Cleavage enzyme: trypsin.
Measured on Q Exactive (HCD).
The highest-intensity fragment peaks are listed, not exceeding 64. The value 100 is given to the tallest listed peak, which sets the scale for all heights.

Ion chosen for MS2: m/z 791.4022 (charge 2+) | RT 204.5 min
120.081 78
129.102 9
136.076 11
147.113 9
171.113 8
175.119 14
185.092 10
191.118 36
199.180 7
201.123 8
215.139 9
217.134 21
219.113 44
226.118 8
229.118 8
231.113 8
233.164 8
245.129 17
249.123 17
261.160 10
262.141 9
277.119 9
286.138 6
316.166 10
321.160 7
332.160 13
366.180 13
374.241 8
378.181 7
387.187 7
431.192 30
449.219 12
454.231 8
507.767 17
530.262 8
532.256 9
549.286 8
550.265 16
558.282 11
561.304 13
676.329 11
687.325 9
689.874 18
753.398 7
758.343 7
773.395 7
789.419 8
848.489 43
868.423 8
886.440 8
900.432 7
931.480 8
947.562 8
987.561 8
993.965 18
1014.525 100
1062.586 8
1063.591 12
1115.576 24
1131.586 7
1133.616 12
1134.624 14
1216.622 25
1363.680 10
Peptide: AFFTTPQLDWIDK
Match confidence: 99%
PTMs: none | Elemental formula: C76H108N16O21 | Precursor mass error: +1.5 ppm | Explained intensity: 53% | Bonds covered: 9 of 12 | Neutral mass: 1580.790 Da | Order taken from the database: A1-F2, P6-Q7, W10-I11
What each peak is: 120.081 F immonium | 129.102 y(1)-H2O | 147.113 y(1) | 191.118 a(2) | 201.123 internal-LD-CO | 219.113 b(2) | 226.118 internal-PQ | 229.118 internal-LD | 231.113 internal-FT-H2O | 249.123 internal-FT | 262.141 y(2) | 366.180 b(3) | 449.219 b(4)-H2O | 454.231 internal-PQLD | 507.767 y(8)²⁺ | 549.286 y(9)-H2O²⁺ | 550.265 b(5)-H2O | 561.304 y(4) | 676.329 y(5) | 753.398 internal-PQLDWI | 789.419 y(6) | 1014.525 y(8) | 1115.576 y(9) | 1216.622 y(10) | 1363.680 y(11)